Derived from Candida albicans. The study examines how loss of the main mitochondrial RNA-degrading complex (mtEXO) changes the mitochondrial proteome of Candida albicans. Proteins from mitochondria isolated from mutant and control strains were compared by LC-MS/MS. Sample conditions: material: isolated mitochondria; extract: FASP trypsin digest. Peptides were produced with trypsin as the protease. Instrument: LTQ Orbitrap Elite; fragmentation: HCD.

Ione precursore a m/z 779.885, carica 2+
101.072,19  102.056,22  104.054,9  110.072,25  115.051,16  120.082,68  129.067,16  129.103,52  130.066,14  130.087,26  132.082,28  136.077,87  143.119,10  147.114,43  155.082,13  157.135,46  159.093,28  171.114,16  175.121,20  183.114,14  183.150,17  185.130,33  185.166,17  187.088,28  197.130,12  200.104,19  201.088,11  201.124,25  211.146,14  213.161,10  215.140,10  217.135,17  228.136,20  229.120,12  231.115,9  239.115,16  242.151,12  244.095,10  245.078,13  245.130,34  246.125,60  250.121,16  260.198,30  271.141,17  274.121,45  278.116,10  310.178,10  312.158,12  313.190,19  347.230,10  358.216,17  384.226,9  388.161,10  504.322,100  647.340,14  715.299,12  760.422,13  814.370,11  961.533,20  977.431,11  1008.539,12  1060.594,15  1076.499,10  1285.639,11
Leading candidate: SWNYDEFIPFIK
Confidence: 99%
Not ruled out: n/a
Modified residues: none | Molecular formula: C77H103N15O20 | Explained intensity: 43% | Cleavages seen: 6 of 11 | Measured neutral mass: 1557.755 Da | Order not shown by the fragments: S1-W2, D5-I8, P9-F10
Peak labels: {"y1": 147.114, "y2": 260.198, "y4": 504.322, "y8": 1008.539, "y10": 1285.639, "b2": 274.121, "b3": 388.161, "y1-H2O": 129.103, "y1-NH3": 130.087, "a2": 246.125, "FIP internal": 358.216, "imm(E)": 102.056, "imm(F)": 120.082, "imm(Y)": 136.077, "imm(W)": 159.093}